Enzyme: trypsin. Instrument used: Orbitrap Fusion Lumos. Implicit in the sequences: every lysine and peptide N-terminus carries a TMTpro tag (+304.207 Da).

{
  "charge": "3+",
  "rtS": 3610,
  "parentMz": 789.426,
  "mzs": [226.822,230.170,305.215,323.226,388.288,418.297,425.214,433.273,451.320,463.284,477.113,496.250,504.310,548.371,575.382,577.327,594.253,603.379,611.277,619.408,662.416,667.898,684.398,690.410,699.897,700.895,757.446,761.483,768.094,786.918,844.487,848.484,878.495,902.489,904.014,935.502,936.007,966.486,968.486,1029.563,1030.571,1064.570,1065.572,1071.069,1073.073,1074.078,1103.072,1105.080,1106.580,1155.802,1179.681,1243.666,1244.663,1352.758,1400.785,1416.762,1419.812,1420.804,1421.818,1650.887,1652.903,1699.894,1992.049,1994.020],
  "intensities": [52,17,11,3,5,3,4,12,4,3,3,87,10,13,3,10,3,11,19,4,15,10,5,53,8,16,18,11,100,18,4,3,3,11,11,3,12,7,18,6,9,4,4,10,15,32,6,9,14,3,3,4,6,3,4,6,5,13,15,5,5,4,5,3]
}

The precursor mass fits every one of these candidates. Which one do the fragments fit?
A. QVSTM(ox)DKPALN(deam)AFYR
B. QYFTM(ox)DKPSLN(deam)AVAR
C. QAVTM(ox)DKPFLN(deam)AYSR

C

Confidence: 99%
Marked peaks:
305.215 → cleaved tag
425.214 → y3
433.273 → b1
496.250 → y4
504.310 → b2
575.382 → a3
594.253 → y5-NH3
603.379 → b3
611.277 → y5
699.897 → b7^2+
700.895 → y9^2+
768.094 → precursor-CH4SO^3+
878.495 → b10^2+
902.489 → b6-CH4SO
936.007 → b11^2+
966.486 → b6
968.486 → y8
1400.785 → y9
1699.894 → y12-CH4SO